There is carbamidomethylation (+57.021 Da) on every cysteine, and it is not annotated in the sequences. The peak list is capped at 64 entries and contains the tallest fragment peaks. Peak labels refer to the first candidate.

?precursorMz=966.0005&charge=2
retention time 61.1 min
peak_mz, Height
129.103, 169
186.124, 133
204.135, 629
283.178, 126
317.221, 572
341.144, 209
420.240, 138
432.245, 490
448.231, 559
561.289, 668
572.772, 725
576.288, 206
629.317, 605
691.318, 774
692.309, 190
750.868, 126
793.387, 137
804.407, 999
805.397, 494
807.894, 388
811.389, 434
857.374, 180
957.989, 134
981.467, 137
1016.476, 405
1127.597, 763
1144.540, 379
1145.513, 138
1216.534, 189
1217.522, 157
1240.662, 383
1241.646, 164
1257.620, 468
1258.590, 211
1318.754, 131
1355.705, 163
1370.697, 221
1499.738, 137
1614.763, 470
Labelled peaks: 129.10 y1-H2O | 186.12 y2-H2O | 204.14 y2 | 317.22 y3 | 341.14 internal-PDQ | 432.25 y4 | 448.23 b5 | 561.29 y5 | 572.77 b11^2 | 576.29 b6 | 629.32 b12^2 | 691.32 b7 | 804.41 b8 | 807.89 b15^2 | 1016.48 b10 | 1127.60 y10 | 1144.54 b11 | 1240.66 y11 | 1257.62 b12 | 1355.71 y12 | 1370.70 b13 | 1499.74 b14 | 1614.76 b15
Sequence: PGGVHQDLPDQLIEDIGK
Confidence: near certain, 99%
Molecular formula: C84H135N23O29
Calculated mass: 1929.9796 Da
Bond coverage: 11 of 17
Protein: NADH-quinone oxidoreductase subunit D (nuoD, Q57DU8)
Location: 158-175
Protein's organism: Brucella abortus
Measured neutral mass: 1929.986 Da
Order not shown by the fragments: P1-H5, P9-D10, G17-K18

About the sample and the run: Organism(s): Brucella abortus. Cells were washed, sonicated in lysis buffer, then proteins were reduced, alkylated and trypsin-digested in solution. Nano-LC C18, 195 min gradient, Q Exactive HF, data-dependent top-15 HCD, label-free quantification with Proteome Discoverer/SEQUEST. The sample: strain: 104-M; material: cells. The digest was prepared with trypsin.